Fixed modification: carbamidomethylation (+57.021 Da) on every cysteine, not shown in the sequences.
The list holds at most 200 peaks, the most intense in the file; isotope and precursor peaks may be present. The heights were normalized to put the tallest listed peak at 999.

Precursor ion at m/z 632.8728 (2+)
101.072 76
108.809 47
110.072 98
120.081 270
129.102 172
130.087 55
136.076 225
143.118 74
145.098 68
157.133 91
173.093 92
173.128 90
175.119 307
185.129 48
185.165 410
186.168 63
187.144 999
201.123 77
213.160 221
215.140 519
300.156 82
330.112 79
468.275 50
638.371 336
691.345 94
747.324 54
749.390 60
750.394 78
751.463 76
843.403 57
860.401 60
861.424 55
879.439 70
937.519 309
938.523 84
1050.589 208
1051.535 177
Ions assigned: y1 175.119, y4 468.275, y6 638.371, y7 751.463, y9 937.519, y10 1050.589, b2 215.140, a2 187.144, internal-LGE 300.156, imm(H) 110.072, y9 13C 938.523
First choice: TLLGEIGLGHVR, probability 99%
Mods: none
Chemical formula: C56H97N17O16
Calculated mass: 1263.7299 Da
Precursor mass error: +0.9 ppm
Share of listed intensity explained: 52%
Order not shown by the fragments: T1-L2, G4-E5, G7-L8, G9-V11

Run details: organism=Microbacterium sp. LEw-1055. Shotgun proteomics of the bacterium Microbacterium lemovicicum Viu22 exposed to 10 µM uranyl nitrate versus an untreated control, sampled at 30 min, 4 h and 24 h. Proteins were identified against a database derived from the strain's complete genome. Sample details: strain: Viu22. Digestion was done with trypsin. Tandem mass spectra were obtained on Q Exactive HF.